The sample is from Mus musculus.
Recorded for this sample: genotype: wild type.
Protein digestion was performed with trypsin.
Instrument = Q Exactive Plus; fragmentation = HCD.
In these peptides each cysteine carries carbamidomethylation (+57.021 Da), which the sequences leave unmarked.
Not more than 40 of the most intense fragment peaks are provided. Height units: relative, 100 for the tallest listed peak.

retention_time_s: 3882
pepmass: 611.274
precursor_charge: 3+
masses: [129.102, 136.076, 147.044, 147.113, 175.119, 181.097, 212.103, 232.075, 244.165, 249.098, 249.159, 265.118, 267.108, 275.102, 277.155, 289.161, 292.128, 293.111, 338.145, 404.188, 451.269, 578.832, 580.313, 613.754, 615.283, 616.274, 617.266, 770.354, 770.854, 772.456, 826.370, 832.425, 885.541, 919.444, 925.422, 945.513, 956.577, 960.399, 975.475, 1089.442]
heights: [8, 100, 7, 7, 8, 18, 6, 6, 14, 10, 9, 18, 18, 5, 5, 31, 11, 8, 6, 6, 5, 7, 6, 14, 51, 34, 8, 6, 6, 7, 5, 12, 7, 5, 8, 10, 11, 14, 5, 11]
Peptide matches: no reliable match
Precursor neutral mass: 1830.800 Da